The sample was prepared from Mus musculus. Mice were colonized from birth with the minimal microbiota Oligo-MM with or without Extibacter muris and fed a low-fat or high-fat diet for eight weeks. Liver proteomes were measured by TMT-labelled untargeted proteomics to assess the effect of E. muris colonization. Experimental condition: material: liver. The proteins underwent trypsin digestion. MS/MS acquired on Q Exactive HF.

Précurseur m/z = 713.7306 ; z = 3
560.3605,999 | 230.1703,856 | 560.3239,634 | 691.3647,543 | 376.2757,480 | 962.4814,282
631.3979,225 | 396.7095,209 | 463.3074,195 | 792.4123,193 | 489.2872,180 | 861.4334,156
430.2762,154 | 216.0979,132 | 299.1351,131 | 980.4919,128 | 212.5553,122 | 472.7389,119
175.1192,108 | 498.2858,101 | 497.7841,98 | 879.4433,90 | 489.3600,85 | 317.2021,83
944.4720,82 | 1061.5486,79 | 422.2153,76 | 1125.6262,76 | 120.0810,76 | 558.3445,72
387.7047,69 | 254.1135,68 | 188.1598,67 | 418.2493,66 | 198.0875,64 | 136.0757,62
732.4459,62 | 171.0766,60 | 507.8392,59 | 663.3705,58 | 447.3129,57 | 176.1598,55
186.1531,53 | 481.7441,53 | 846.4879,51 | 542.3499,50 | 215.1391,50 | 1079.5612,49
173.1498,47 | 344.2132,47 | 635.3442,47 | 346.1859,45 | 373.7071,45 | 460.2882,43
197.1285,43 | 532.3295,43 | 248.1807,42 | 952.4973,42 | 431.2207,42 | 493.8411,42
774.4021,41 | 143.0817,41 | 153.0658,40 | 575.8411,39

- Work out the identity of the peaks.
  [(376.2757, "y(1)+ +K(+229.16)"), (463.3074, "y(2)+ +S"), (560.3605, "y(3)+ +P"), (631.3979, "y(4)+ +A"), (732.4459, "y(5)+ +T"), (846.4879, "y(6)+ +N"), (317.2021, "b(1)+ +(+229.16)-S"), (418.2493, "b(2)+ +T"), (489.2872, "b(3)+ +A"), (560.3239, "b(4)+ +A"), (691.3647, "b(5)+ +M"), (792.4123, "b(6)+ +T"), (879.4433, "b(7)+ +S"), (980.4919, "b(8)+ +T"), (1079.5612, "b(9)+ +V"), (542.3499, "y(3)-H2O+"), (774.4021, "b(6)-H2O+"), (861.4334, "b(7)-H2O+"), (962.4814, "b(8)-H2O+"), (1061.5486, "b(9)-H2O+"), (532.3295, "a(4)+"), (663.3705, "a(5)+"), (952.4973, "a(8)+"), (143.0817, "internal AA"), (197.1285, "internal LT-H2O"), (198.0875, "internal TN-H2O"), (215.1391, "internal LT"), (216.0979, "internal TN"), (230.1703, "cleaved tag")]

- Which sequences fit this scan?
  (+229.16)-STAAMTSTVLTNTAPSK(+229.16)
Certainty: 99%